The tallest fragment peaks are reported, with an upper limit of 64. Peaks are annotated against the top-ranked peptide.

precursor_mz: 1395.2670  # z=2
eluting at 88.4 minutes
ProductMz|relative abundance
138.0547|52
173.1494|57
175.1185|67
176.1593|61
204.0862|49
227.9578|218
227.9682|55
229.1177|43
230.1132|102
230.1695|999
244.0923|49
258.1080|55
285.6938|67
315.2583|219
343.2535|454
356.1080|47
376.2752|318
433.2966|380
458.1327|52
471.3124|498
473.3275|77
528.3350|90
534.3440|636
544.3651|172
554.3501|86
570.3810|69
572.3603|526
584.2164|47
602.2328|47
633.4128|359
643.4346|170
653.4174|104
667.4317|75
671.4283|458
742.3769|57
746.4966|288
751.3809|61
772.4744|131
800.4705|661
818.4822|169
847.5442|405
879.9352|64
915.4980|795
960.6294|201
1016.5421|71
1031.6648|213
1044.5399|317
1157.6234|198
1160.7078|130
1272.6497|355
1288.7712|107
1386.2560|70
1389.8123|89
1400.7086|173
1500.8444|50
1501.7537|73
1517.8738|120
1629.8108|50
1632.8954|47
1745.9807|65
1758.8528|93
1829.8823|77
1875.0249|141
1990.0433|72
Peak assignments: 376.2752 [y1]; 433.2966 [y2]; 534.3440 [y3]; 633.4128 [y4]; 746.4966 [y5]; 847.5442 [y6]; 960.6294 [y7]; 1031.6648 [y8]; 1160.7078 [y9]; 1288.7712 [y10]; 1389.8123 [y11]; 1517.8738 [y12]; 1632.8954 [y13]; 1745.9807 [y14]; 1875.0249 [y15]; 1990.0433 [y16]; 343.2535 [b1]; 471.3124 [b2]; 572.3603 [b3]; 671.4283 [b4]; 800.4705 [b5]; 915.4980 [b6]; 1044.5399 [b7]; 1157.6234 [b8]; 1272.6497 [b9]; 1400.7086 [b10]; 1501.7537 [b11]; 1629.8108 [b12]; 1758.8528 [b13]; 1829.8823 [b14]; 1500.8444 [y12-17]; 554.3501 [b3-18]; 653.4174 [b4-18]; 315.2583 [a1]; 544.3651 [a3]; 643.4346 [a4]; 772.4744 [a5]; 1016.5421 [a7]; 1386.2560 [precursor-18^2]; 229.1177 [int. VE]; 230.1132 [int. QT]; 244.0923 [int. DQ]; 258.1080 [int. QE]; 230.1695 [whole tag]
Sequence: (+229.16)-IQTVEN(+0.98)ELDQTQEALTLVTGK(+229.16) (prob. 0.99)
Modifications: a TMT 6/10/11-plex tag on the N-terminus, deamidation on N6 and a TMT 6/10/11-plex tag on K21
Calculated mass: 2788.5112 Da
Error: +3.0 ppm
Share of listed intensity explained: 88%
Cleavages seen: 20 of 20
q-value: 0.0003
Residues whose order the peaks leave open: none

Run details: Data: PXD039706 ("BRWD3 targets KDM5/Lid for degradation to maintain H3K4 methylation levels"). This one is from Drosophila melanogaster. The study asks how the Cul4-DDB1 substrate receptor BRWD3 controls H3K4 methylation in Drosophila. Anti-HA immunoprecipitates from embryos expressing BRWD3-HA and from Oregon-R control embryos (three biological replicates each) were TMT-labelled, pooled and analysed together to find BRWD3 interactors. Recorded for this sample: material: embryos; time: 18-24 h after egg laying; extract: anti-HA immunoprecipitation; mixed conditions: BRWD3-HA IP and Oregon-R control IP, 3 replicates each. Proteolysis: trypsin. The instrument in this experiment was Orbitrap Fusion; ions were fragmented by HCD.